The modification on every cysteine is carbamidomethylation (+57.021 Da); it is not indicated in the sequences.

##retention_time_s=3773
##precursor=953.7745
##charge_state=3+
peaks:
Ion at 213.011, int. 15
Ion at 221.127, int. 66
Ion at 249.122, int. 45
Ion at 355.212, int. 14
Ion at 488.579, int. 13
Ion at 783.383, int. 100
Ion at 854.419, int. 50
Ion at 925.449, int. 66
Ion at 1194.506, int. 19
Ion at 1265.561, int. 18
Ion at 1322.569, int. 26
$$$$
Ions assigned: 783.383 [y7] | 925.449 [y9] | 221.127 [a2] | 854.419 [y8] | 249.122 [b2] | 1322.569 [b12] | 1194.506 [b10] | 1265.561 [b11] | 355.212 [y3]
Candidates, best first:
  TFISSEREEDAGPTNNWAAPAEMHAK (fairly high, 90%)
Modifications: none
Monoisotopic mass: 2858.2930 Da
Precursor mass error: +3.0 ppm
Intensity explained: 93%
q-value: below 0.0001
Neutral mass: 2858.302 Da

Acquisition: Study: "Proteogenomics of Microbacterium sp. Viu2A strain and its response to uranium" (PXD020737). The specimen is from Microbacterium sp. Conditions of this sample: strain: Viu2A. Peptides were generated by digestion with trypsin. The peptides were measured on Q Exactive HF.